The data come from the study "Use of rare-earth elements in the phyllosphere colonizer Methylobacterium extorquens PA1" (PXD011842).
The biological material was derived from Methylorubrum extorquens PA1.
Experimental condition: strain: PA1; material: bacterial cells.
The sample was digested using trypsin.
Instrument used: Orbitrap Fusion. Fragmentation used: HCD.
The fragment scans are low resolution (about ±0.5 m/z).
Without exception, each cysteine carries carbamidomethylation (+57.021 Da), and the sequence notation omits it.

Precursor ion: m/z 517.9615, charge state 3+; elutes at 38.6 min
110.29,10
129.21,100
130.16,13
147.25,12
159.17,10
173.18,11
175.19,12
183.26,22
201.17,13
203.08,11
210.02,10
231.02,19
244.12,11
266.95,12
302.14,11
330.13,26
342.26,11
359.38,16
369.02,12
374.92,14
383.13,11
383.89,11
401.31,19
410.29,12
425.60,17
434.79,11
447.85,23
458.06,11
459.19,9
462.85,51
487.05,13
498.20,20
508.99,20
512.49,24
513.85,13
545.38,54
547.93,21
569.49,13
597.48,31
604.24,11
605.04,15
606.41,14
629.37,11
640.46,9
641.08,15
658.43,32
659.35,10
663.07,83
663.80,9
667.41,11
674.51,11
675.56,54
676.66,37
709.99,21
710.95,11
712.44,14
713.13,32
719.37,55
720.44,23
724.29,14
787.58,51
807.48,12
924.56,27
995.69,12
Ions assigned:
| m/z | ion |
|---|---|
| 175.19 | y1+ +R |
| 545.38 | y5+ |
| 658.43 | y6+ +L |
| 787.58 | y7+ +E |
| 924.56 | y8+ +H |
| 462.85 | y8++ |
| 995.69 | y9+ +A |
| 547.93 | y10++ +V |
| 597.48 | y11++ +V |
| 663.07 | y12++ +M |
| 712.44 | y13++ +V |
| 447.85 | b8++ |
| 640.46 | y6-H2O+ |
| 342.26 | b3-NH3+ |
| 659.35 | y6+ M+1 |
Proposed peptide: KVMVVAHELGLAER
Assignment confidence: 0.99
Modifications: none | Elemental formula: C68H118N20O19S | Theoretical neutral mass: 1550.8603 Da | Backbone bonds with an ion: 10 of 13 | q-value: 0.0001 | Species: Methylorubrum extorquens | Stretches of unproven order: G10-E13